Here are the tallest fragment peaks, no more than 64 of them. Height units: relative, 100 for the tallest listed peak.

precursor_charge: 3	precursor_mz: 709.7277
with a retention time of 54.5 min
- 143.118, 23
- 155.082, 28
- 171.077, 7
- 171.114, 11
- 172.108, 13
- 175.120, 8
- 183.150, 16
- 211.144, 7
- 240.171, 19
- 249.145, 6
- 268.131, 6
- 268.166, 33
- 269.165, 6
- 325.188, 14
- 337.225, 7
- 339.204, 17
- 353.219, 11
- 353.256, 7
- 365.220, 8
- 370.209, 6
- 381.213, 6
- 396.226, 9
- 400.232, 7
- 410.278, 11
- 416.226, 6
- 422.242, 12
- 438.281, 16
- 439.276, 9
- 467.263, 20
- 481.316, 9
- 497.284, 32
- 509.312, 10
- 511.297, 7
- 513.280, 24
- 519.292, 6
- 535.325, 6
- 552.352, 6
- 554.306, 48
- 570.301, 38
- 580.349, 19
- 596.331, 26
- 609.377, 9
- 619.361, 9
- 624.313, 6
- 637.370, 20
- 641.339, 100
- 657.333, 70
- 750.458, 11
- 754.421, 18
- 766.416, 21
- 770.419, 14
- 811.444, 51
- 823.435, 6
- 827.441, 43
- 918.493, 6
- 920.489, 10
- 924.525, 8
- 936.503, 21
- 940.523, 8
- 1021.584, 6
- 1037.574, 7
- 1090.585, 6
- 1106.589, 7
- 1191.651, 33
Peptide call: GLPGIAGALGEP[Oxidation]GPLGISGPPGAR (confidence 0.65) or something unlisted (confidence 0.35)
Annotation: 175.12 [y1] | 400.23 [y4] | 497.28 [y5] | 249.15 [y5++] | 554.31 [y6] | 641.34 [y7] | 754.42 [y8] | 811.44 [y9] | 924.53 [y10] | 1021.58 [y11] | 511.30 [y11++] | 1191.65 [y13] | 596.33 [y13++] | 171.11 [b2] | 268.17 [b3] | 325.19 [b4] | 509.31 [b6] | 637.37 [b8] | 750.46 [b9] | 1106.59 [b13] | 624.31 [y7-NH3] | 619.36 [b8-H2O] | 143.12 [a2] | 240.17 [a3] | 481.32 [a6] | 609.38 [a8] | 155.08 [PG internal] | 171.08 [P[Oxidation]G internal] | 183.15 [LP-CO internal] | 211.14 [LP internal] | 268.13 [P[Oxidation]GP internal] | 339.20 [PGIA internal] | 381.21 [P[Oxidation]GPL internal] | 396.23 [PGIAG internal] | 467.26 [PGIAGA internal]

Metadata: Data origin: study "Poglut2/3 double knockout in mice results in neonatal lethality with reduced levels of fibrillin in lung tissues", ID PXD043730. The sample material stems from Mus musculus. Protein digestion was performed with trypsin. Acquired on Q Exactive with HCD.